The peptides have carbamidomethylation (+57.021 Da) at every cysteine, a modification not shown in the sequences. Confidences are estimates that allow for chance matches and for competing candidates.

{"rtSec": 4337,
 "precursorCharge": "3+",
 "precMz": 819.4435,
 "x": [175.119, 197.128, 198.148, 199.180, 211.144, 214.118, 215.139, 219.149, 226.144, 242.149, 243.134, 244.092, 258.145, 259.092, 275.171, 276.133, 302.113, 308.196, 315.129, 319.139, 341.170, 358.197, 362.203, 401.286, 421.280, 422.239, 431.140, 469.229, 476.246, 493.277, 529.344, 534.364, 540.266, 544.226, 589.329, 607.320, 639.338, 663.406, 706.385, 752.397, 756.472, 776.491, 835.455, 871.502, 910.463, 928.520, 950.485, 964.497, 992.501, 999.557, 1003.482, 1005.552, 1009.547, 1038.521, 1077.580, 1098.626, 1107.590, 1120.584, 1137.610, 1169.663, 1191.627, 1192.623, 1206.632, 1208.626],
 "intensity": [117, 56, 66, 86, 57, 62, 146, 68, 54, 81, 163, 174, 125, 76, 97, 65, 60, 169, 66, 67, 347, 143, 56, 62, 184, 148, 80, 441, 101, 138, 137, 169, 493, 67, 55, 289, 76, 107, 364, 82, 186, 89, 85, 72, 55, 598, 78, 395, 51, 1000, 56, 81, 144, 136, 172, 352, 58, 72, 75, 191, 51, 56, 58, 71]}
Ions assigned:
275.17 → y_2 +QK
422.24 → y_3 +F
493.28 → y_4 +A
607.32 → y_5 +N
706.39 → y_6 +V
1009.55 → y_8 +W(kyn)L
1137.61 → y_9 +Q
1107.59 → y_19(2+)
243.13 → b_2 +IE
663.41 → b_6
776.49 → b_7 +I
1077.58 → b_10 +GDE
1206.63 → b_11 +E
258.15 → y_2-NH3
476.25 → y_4-NH3
1120.58 → y_9-NH3
215.14 → a_2
308.20 → PPL internal
421.28 → PPLI internal
431.14 → GDEE internal
534.36 → PPLII internal
Possible peptides:
1. IEPPLIIGDEEIQW(kyn)LVNAFQK (confidence 0.85)
Elemental formula: C114H178N26O34 | Monoisotopic mass: 2455.2999 Da | Share of listed intensity explained: 31% | Bonds covered: 12 of 20 | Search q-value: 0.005 | Source protein: Putrescine aminotransferase (Putrescine--2-oxoglutaricacid transaminase) (PATase) (PAT) (COPRO5265_0652, B5Y8A4) | Location: 379-399 | Taxon: Coprothermobacter proteolyticus | Observed mass: 2455.309 Da | Order not fixed by the main ion series: I1-E2, P3-I6, G8-E10, W14-L15, Q20-K21

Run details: Recorded for this sample: organism: SEM1b microbial consortium (Ruminiclostridium thermocellum, Coprothermobacter proteolyticus, Methanothermobacter thermautotrophicus and others); material: cells from culture; medium: spruce cellulose medium; time: 18 h. Proteolysis: trypsin. Precursors were fragmented using HCD; instrument: Q Exactive.